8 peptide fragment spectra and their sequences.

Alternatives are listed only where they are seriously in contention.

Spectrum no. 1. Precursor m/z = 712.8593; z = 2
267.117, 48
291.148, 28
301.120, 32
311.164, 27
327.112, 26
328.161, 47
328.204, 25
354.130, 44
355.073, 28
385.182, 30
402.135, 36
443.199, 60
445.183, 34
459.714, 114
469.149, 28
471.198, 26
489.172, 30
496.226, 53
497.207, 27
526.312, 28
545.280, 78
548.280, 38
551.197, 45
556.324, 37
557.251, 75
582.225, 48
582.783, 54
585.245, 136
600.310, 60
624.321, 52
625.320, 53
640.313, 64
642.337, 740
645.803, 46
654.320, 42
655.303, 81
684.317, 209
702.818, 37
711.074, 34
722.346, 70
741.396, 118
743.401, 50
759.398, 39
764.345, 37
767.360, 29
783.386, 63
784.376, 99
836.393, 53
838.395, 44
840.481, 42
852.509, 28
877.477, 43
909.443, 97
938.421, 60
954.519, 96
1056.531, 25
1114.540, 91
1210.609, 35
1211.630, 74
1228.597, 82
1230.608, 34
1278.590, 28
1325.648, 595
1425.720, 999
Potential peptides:
1. VPNC(cam)NVVPHFNK [99%]
Calculated monoisotopic mass: 1423.7031 Da | Species: Homo sapiens
Matched peaks: {"471.198": "b_4", "545.280": "y_4", "557.251": "a_5", "582.783": "b_10^2+", "585.245": "b_5", "625.320": "y_5-17", "642.337": "y_5", "684.317": "b_6", "741.396": "y_6", "783.386": "b_7", "840.481": "y_7", "954.519": "y_8", "1114.540": "y_9", "1228.597": "y_10", "1278.590": "b_11", "1325.648": "y_11"}

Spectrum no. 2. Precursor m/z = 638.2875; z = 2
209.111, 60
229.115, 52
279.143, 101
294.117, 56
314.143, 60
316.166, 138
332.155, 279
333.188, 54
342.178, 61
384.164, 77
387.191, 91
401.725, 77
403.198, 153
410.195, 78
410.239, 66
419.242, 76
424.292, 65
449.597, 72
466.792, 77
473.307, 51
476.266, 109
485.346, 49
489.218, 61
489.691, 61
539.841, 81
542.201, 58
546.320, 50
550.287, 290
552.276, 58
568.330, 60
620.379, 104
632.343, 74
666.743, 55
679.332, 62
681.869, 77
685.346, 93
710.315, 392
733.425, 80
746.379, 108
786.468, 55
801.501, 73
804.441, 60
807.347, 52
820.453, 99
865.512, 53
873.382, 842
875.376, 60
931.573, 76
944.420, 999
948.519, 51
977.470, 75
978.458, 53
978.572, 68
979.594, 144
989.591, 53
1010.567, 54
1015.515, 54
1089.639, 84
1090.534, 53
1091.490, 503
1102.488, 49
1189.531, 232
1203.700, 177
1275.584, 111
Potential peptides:
1. SPFAYC(cam)MMIR [99%]
Calculated monoisotopic mass: 1274.5610 Da | Species: Homo sapiens
Matched peaks: {"316.166": "internal-PFA", "403.198": "b_4", "419.242": "y_3", "550.287": "y_4", "710.315": "y_5", "873.382": "y_6", "944.420": "y_7", "1091.490": "y_8"}

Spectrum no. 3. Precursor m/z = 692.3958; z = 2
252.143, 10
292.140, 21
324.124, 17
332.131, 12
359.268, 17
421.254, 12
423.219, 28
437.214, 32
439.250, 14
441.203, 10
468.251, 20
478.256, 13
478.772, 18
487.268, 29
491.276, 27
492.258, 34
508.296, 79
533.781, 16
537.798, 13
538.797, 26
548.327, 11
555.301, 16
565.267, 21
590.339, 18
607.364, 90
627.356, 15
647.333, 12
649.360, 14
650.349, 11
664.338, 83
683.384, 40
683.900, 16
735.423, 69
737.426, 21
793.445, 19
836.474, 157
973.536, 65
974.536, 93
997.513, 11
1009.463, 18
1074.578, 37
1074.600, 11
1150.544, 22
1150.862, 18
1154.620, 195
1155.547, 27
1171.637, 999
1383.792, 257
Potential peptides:
1. LVPTHTQVPVHR [99%]
Calculated monoisotopic mass: 1382.7783 Da | Species: Homo sapiens
Matched peaks: {"437.214": "internal-PTHT", "478.256": "y_8-18^2+", "478.772": "b_9-17^2+", "487.268": "b_9^2+", "491.276": "y_4-17", "508.296": "y_4", "537.798": "y_9^2+", "548.327": "b_5", "565.267": "internal-PTHTQ", "590.339": "y_5-17", "607.364": "y_5", "649.360": "b_6", "664.338": "internal-PTHTQV", "683.384": "parent-18^2+", "735.423": "y_6", "836.474": "y_7", "973.536": "b_9", "1074.578": "y_9", "1154.620": "y_10-17", "1171.637": "y_10"}

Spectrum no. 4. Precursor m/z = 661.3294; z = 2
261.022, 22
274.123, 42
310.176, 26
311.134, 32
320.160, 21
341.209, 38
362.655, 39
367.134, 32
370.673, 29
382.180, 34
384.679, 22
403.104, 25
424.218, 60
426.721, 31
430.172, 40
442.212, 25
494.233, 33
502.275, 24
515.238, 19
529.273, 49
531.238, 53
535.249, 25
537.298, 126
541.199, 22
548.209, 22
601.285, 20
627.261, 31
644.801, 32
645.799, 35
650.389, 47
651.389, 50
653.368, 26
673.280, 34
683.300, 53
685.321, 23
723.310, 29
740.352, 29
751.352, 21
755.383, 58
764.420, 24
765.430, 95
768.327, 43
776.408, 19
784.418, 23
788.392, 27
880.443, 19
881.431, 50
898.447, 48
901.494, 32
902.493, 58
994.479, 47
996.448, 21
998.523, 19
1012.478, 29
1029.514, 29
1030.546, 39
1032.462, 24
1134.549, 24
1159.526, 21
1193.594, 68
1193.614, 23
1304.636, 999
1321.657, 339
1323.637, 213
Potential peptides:
1. QYEHNIINYK [99%]
Calculated monoisotopic mass: 1320.6463 Da | Species: Homo sapiens
Matched peaks: {"274.123": "b_2-18", "310.176": "y_2", "424.218": "y_3", "537.298": "y_4", "541.199": "b_4-17", "650.389": "y_5", "764.420": "y_6", "768.327": "b_6-17", "880.443": "b_7-18", "881.431": "b_7-17", "898.447": "b_7", "901.494": "y_7", "994.479": "b_8-18", "1012.478": "b_8", "1030.546": "y_8", "1193.594": "y_9", "1321.657": "parent"}

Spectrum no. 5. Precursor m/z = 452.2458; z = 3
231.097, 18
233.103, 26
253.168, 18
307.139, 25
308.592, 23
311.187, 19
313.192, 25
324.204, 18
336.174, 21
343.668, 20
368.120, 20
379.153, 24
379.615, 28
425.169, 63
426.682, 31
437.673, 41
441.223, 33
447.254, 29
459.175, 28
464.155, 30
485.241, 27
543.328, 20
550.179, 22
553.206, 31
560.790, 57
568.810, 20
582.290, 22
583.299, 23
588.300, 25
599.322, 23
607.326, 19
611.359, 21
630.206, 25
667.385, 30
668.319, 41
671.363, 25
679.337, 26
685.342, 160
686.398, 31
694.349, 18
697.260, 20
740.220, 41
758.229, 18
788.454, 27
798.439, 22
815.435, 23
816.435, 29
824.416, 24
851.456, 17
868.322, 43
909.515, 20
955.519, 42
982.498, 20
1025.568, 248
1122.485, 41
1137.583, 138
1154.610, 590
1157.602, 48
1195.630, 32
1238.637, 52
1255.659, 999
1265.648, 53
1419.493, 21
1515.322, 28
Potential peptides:
1. VTEALRPFHER [99%]
Calculated monoisotopic mass: 1353.7153 Da | Species: Homo sapiens
Matched peaks: {"231.097": "internal-TE", "441.223": "y_3", "568.810": "y_9-18^2+", "668.319": "y_5-17", "685.342": "y_5", "824.416": "y_6-17", "1025.568": "y_8", "1137.583": "y_9-17", "1154.610": "y_9", "1238.637": "y_10-17", "1255.659": "y_10"}

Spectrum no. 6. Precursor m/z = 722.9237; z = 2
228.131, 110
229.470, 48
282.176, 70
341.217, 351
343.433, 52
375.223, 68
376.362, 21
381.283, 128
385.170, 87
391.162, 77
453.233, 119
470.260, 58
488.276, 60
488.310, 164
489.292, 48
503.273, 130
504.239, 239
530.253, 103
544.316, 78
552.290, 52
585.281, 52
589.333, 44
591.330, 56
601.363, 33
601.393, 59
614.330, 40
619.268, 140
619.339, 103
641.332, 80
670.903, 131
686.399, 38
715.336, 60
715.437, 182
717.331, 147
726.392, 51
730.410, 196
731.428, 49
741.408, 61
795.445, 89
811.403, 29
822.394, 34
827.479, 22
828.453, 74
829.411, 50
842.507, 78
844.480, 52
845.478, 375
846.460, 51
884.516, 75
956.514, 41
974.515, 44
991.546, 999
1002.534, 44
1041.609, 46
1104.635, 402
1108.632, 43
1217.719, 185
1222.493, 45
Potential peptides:
1. NLLIFENLIDLK [99%]
Calculated monoisotopic mass: 1443.8337 Da | Species: Homo sapiens
Matched peaks: {"228.131": "b_2", "341.217": "b_3", "375.223": "y_3", "391.162": "internal-FEN", "470.260": "internal-ENLI", "488.310": "y_4", "544.316": "y_9-17^2+", "601.363": "b_5", "601.393": "y_5", "715.437": "y_6", "730.410": "b_6", "844.480": "y_7", "974.515": "y_8-17", "991.546": "y_8", "1104.635": "y_9", "1217.719": "y_10"}

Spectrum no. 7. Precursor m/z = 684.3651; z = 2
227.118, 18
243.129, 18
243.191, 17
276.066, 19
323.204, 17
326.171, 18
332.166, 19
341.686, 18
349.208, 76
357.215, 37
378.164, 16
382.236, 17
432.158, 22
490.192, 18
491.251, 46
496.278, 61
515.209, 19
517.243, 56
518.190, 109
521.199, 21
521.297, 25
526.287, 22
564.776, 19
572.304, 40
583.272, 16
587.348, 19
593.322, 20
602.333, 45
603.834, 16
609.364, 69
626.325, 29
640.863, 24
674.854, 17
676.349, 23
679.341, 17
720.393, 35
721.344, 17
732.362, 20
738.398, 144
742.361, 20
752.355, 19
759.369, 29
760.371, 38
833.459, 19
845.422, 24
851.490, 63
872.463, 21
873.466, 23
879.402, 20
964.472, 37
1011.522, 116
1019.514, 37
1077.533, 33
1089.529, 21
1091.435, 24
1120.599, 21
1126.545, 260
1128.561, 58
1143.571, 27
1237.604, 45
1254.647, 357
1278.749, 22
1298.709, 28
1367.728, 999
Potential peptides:
1. LKDC(cam)IELFTTK [99%]
Calculated monoisotopic mass: 1366.7166 Da | Species: Homo sapiens
Matched peaks: {"349.208": "y_3", "357.215": "b_3", "491.251": "internal-ELFT", "496.278": "y_4", "517.243": "b_4", "518.190": "internal-DC(cam)IE", "609.364": "y_5", "720.393": "y_6-18", "738.398": "y_6", "759.369": "b_6", "851.490": "y_7", "872.463": "b_7", "1011.522": "y_8", "1019.514": "b_8", "1126.545": "y_9", "1237.604": "y_10-17", "1254.647": "y_10", "1367.728": "parent"}

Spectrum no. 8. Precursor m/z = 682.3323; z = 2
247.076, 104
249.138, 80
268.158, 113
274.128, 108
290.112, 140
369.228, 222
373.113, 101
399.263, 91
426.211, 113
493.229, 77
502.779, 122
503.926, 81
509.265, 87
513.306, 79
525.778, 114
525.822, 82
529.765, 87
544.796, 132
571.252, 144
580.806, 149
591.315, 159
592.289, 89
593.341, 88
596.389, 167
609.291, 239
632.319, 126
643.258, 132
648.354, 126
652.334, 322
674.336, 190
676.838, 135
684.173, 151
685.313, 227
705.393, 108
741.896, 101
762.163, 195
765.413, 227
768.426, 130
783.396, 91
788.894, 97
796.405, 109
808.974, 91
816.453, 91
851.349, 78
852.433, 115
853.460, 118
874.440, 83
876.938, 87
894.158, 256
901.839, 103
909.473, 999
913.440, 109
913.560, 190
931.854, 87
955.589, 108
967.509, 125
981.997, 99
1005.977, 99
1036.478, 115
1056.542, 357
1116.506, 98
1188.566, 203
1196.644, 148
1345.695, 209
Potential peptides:
1. GSYFGSLVQDYK [90%]
Calculated monoisotopic mass: 1362.6456 Da | Species: Homo sapiens
Matched peaks: {"290.112": "b_3-18", "652.334": "y_5", "765.413": "y_6", "909.473": "y_8", "1036.478": "b_10-18", "1056.542": "y_9"}

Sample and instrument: The material is from Homo sapiens. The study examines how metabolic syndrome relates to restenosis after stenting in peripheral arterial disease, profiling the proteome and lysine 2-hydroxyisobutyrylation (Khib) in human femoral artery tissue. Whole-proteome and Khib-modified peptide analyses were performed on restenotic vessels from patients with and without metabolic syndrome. For digestion, trypsin was used. MS used: timsTOF Pro. Processing: isotope clusters collapsed and converted to charge 1; other peaks left as measured.